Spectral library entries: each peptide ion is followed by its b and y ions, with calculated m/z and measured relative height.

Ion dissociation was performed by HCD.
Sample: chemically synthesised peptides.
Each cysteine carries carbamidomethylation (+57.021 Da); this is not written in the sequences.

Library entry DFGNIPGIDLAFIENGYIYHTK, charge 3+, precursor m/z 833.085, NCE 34
147.11	18	y1
248.16	24	y2
263.10	100	b2
320.12	38	b3
385.22	46	y3
434.17	83	b4
547.25	42	b5
548.28	45	y4
661.37	21	y5
881.45	29	y7
976.00	31	y17++
995.49	34	y8
1124.54	57	y9
1125.55	32	b20++
1237.62	52	y10
1384.69	56	y11
1455.73	38	y12
1568.81	14	y13
1683.84	17	y14

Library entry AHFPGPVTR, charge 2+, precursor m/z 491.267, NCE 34
175.12	11	y1
209.10	79	b2
236.65	1	y4++
276.17	1	y2
313.68	2	y6++
356.17	36	b3
375.24	1	y3
387.22	1	y7++
455.75	1	y8++
472.29	2	y4
529.31	7	y5
626.36	100	y6
773.43	47	y7

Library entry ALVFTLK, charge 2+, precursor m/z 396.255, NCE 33
147.11	99	y1
185.13	24	b2
260.20	53	y2
360.74	8	y6++
361.24	26	y3
508.31	23	y4
607.38	100	y5
720.47	23	y6

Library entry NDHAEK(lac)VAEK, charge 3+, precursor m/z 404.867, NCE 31
147.11	42	y1
184.07	1	b3++
223.63	3	y4++
276.16	31	y2
284.11	3	b5++
323.69	2	y5++
347.19	100	y3
384.17	14	b6++
438.17	8	b4
446.26	47	y4
492.26	6	y8++
549.77	9	y9++
567.22	28	b5
646.38	6	y5
767.33	12	b6
775.42	6	y6
846.46	4	y7

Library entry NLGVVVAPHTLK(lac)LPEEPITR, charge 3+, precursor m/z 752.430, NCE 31
175.12	35	y1
228.13	100	b2
276.17	4	y2
285.16	68	b3
384.22	24	b4
421.22	7	y7++
444.26	2	b9++
483.29	8	b5
486.30	19	y4
615.35	15	y5
653.40	1	b7
756.45	2	b14++
801.95	42	y13++
837.46	12	y14++
841.44	85	y7
887.00	15	y15++
887.51	6	b9
936.53	27	y16++
954.53	22	y8
986.07	4	y17++
988.56	1	b10
1014.58	19	y18++
1154.64	17	y9
1267.73	23	y10
1368.77	9	y11
1505.83	1	y12
1602.89	7	y13